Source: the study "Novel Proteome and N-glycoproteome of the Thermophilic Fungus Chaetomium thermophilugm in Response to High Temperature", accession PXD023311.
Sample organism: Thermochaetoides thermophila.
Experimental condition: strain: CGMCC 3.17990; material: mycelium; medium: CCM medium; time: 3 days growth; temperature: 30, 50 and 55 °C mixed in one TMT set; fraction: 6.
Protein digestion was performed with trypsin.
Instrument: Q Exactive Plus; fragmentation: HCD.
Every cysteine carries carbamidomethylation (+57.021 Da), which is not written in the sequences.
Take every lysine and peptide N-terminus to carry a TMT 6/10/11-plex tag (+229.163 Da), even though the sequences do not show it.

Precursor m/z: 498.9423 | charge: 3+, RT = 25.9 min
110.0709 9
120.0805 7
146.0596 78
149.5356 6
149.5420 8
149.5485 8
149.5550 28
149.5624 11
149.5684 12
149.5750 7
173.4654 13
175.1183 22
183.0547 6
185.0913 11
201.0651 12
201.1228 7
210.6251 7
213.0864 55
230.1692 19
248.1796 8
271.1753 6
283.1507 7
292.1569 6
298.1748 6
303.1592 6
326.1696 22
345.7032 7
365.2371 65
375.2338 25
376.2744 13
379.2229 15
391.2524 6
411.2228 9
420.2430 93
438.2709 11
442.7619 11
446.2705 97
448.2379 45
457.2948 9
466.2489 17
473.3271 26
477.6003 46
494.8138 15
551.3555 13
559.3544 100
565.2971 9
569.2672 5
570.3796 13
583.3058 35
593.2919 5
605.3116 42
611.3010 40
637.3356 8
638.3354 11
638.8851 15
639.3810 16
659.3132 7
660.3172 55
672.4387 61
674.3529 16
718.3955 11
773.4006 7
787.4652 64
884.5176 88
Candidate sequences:
1. W(diox)YPDILASIR (90%)
Modified residues: dioxidation on W1; Elemental formula: C67[13C]4H108N15[15N]O19; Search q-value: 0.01; From protein: Fe2OG dioxygenase domain-containing protein (CTHT_0058300, G0SCS9)
Fragment matches: 175.12 = y1 | 185.09 = int(PD-CO) | 201.12 = int(SI) | 213.09 = int(PD) | 230.17 = intact tag | 271.18 = y2-NH3 | 326.17 = int(PDI) | 375.23 = y3 | 420.24 = a1 | 442.76 = y8 2+ | 446.27 = y4 | 448.24 = b1 | 559.35 = y5 | 583.31 = a2 | 593.29 = b2-H2O | 611.30 = b2 | 672.44 = y6 | 787.47 = y7 | 884.52 = y8